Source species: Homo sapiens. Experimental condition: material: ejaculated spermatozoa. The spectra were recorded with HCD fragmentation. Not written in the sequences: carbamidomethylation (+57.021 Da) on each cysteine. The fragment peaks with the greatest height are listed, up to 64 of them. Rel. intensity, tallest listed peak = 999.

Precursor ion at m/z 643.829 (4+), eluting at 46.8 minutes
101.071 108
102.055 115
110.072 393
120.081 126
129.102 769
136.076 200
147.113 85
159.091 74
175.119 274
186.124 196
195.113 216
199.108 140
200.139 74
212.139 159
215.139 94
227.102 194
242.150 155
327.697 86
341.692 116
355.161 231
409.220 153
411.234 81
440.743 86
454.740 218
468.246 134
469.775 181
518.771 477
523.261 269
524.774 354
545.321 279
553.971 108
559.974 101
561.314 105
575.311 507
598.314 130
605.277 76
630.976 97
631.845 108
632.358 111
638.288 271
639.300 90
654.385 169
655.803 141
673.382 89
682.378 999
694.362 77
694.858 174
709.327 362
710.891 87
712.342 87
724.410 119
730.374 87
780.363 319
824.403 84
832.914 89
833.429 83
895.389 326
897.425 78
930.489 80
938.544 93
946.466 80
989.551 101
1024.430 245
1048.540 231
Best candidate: RQLFHPEQLITGKEDAAN(deam)NYAR
Estimated probability: 0.90
Alternative assignments: RQLFHPEQLITGKEDAANN(deam)YAR (0.05)
The doubt is over which residue is modified.
Molecular formula: C112H174N34O36 | Matched intensity: 67% | Bond coverage: 16 of 21 | Order not fixed by the main ion series: R1-F4, P6-E7, Y20-A21
Assignments under the best match:
- 101.071: immonium Q
- 102.055: immonium E
- 110.072: immonium H
- 120.081: immonium F
- 136.076: immonium Y
- 175.119: y1
- 186.124: int GK
- 199.108: int PE-CO
- 215.139: int IT
- 227.102: int PE
- 242.150: int QL
- 341.692: b5^2
- 355.161: int PEQ
- 409.220: y3
- 454.740: b7^2
- 468.246: int PEQL
- 518.771: b8^2
- 523.261: y4
- 545.321: b4
- 559.974: b14^3
- 575.311: b9^2
- 598.314: b15^3
- 605.277: y11^2
- 630.976: y17^3
- 638.288: y5
- 654.385: a5
- 655.803: y12^2
- 682.378: b5
- 709.327: y6
- 710.891: b12^2
- 712.342: y13^2
- 780.363: y7
- 824.403: y15-NH3^2
- 832.914: y15^2
- 895.389: y8
- 1024.430: y9